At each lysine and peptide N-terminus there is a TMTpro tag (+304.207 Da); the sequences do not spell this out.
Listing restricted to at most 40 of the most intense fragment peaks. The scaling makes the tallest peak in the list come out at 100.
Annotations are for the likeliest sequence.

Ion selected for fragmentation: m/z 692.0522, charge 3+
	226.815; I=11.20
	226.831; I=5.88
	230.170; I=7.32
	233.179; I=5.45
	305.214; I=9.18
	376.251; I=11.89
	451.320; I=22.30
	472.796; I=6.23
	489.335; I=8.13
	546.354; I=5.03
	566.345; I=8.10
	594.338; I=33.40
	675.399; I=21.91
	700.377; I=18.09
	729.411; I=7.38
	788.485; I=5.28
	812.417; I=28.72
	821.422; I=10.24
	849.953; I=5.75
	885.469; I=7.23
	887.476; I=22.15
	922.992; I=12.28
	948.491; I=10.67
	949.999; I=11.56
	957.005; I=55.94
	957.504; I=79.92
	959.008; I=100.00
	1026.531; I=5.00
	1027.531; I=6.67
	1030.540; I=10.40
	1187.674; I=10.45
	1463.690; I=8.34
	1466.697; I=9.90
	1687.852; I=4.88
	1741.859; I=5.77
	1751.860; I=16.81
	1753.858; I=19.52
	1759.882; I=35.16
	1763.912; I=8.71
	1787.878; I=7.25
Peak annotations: 305.214 = tag ion, 376.251 = b1, 451.320 = y1, 472.796 = b6++, 489.335 = b2, 546.354 = b3, 566.345 = y2, 594.338 = b8++, 675.399 = b4, 700.377 = y9++, 729.411 = y3, 788.485 = b5, 812.417 = b12++, 849.953 = y12++, 887.476 = y5, 1187.674 = b8
Match: ALGELRQDGTYDK (99%)
Modifications: only the fixed ones; Error: -0.2 ppm

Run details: The sample was digested using trypsin. For these measurements the instrument was Orbitrap Fusion Lumos.